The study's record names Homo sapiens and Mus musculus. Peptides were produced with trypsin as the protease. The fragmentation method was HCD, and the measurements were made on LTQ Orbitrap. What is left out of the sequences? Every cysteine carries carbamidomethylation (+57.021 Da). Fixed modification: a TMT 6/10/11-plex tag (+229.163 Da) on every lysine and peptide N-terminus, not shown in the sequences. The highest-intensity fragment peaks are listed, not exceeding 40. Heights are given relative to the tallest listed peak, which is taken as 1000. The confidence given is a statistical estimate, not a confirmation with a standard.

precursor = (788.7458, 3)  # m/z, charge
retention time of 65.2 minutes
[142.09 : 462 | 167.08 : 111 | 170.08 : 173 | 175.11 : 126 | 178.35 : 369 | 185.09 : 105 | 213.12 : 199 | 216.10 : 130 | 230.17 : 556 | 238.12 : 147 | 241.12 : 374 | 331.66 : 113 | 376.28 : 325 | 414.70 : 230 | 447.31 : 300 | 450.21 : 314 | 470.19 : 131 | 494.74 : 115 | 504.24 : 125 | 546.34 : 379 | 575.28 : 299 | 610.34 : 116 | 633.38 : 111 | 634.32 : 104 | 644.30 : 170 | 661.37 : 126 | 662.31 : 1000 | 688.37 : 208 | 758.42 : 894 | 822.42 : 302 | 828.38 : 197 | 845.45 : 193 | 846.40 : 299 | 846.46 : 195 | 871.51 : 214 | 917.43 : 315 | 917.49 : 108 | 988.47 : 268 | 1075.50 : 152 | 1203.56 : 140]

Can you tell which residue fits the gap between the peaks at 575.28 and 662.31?
It works out to 87.03, which fits serine (S) (residue mass 87.03).

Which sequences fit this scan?
NCASPSAASQLILPDSM(ox)K 99%

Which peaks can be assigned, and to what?
m/z 376.28: y1
m/z 610.34: y3
m/z 822.42: y5
m/z 504.24: b2
m/z 575.28: b3
m/z 662.31: b4
m/z 846.40: b6
m/z 917.43: b7
m/z 988.47: b8
m/z 1075.50: b9
m/z 1203.56: b10
m/z 546.34: y3-CH4SO
m/z 661.37: y4-CH4SO
m/z 758.42: y5-CH4SO
m/z 871.51: y6-CH4SO
m/z 917.49: y6-H2O
m/z 644.30: b4-H2O
m/z 828.38: b6-H2O
m/z 634.32: a4
m/z 230.17: intact tag

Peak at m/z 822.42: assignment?
Peak m/z 822.42 -> y5: the last 5 residues (PDSMK), charge 1+.

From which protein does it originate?
Protein transport protein Sec24D (SEC24D, O94855, Homo sapiens), residues 823 to 840.

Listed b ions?
b2, b3, b4, b6, b7, b8, b9 and b10.

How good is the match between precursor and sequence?
Calculation gives m/z 788.7483, hence an error of -3.2 ppm.